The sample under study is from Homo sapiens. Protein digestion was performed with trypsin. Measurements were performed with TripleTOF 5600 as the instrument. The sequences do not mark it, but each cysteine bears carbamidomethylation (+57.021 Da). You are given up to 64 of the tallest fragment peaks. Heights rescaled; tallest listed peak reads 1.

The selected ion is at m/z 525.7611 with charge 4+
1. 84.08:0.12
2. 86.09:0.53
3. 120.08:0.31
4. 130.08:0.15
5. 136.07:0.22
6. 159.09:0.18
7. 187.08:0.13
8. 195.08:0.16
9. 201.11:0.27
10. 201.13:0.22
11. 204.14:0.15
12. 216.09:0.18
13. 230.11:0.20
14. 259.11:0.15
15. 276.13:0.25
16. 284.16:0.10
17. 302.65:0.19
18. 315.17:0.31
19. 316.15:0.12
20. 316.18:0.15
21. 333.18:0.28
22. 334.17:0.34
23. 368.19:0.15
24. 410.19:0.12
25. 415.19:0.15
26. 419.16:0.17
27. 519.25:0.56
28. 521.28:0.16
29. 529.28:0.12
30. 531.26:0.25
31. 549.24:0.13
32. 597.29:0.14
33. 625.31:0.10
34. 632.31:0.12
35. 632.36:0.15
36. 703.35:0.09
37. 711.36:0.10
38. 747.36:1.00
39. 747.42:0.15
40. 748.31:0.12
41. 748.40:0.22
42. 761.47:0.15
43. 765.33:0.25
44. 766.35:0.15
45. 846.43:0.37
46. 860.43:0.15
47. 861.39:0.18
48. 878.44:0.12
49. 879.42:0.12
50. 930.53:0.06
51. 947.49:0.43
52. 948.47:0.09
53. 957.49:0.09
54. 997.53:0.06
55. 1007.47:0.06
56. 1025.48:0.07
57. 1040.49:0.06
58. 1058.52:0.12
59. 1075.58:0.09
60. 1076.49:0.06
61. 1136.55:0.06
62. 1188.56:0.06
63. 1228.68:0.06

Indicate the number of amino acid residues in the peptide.
Residues: 18.

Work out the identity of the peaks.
{"y2": 204.14, "y4": 519.25, "y6": 747.36, "y7": 846.43, "y8": 947.49, "b3": 334.17, "b7": 765.33, "b8": 878.44, "b9": 1025.48, "y3-H2O": 315.17, "y3-NH3": 316.15, "y9-NH3": 1058.52, "b5-H2O": 531.26, "b6-H2O": 632.31, "b7-NH3": 748.31, "b8-H2O": 860.43, "b8-NH3": 861.39, "b9-H2O": 1007.47, "b10-NH3": 1136.55, "internal FQ": 276.13, "internal DLW": 415.19, "Imm-L/I": 86.09, "Imm-F": 120.08, "Imm-W": 159.09}

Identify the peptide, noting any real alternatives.
YGINTTDIFQTVDLWEGK (very strong)

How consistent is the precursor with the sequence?
Theoretical m/z 525.7626; mass error -2.8 ppm.

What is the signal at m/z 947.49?
What appears at m/z 947.49 is y8, namely the last 8 residues (TVDLWEGK), charge 1+.